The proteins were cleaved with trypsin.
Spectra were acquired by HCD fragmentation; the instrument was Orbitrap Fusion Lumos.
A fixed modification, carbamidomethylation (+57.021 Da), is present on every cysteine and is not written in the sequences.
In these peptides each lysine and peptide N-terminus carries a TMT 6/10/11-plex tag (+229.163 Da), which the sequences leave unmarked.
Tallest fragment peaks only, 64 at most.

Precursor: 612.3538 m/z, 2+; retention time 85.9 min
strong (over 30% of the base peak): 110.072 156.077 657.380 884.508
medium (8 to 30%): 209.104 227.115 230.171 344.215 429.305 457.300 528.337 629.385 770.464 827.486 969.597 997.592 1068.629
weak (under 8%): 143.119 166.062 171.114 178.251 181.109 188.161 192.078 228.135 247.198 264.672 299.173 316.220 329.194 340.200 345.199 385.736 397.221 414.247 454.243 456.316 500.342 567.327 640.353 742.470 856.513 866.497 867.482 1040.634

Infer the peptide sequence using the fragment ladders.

Precursor m/z = 612.3538, charge = 2+, neutral mass = 1222.693 Da.

y ladder, starting at 19.018 for water plus a proton, read from the C-terminus:
y1 156.077: +137.059 = H
y2 227.115: +71.038 = A
y3 340.200: +113.085 = L/I
y4 397.221: +57.021 = G
y5 454.243: +57.022 = G
y6 567.327: +113.084 = L/I
Subtract the last y ion from the whole peptide (MH+): 656.37 = a gap, left open

b series, reading in from the N-terminus, initial value a proton (1.007):
b1 344.215: +343.208 = N with the terminal +229.16
b2 457.300: +113.085 = L/I
b3 528.337: +71.037 = A
b4 657.380: +129.043 = E
b5 770.464: +113.084 = L/I
b6 827.486: +57.022 = G
b7 884.508: +57.022 = G
b8 997.592: +113.084 = L/I
b9 1068.629: +71.037 = A
Whole peptide (MH+, less water) minus the last b ion: 137.06 = H

Assigned peptide NIAELGGLAH, theoretical mass 1222.687 Da. The mass differences alone cannot distinguish L from I.

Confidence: 0.99
Matched peaks: y1 at 156.077, b7 at 884.508, b4 at 657.380, H immonium at 110.072, y2 at 227.115, b6 at 827.486, b3 at 528.337, b1 at 344.215, b2 at 457.300, b8 at 997.592, b5 at 770.464, a8 at 969.597, a2 at 429.305, intact tag at 230.171, y2-18 at 209.104, a4 at 629.385, b9 at 1068.629, a7 at 856.513, a5 at 742.470, a1 at 316.220, internal LGG at 228.135, y5 at 454.243, a3 at 500.342, b7-17 at 867.482, y4 at 397.221, y3 at 340.200, y6 at 567.327, b7-18 at 866.497, b4-17 at 640.353, a9 at 1040.634, internal LG at 171.114, internal LG-28 at 143.119, internal GGLA at 299.173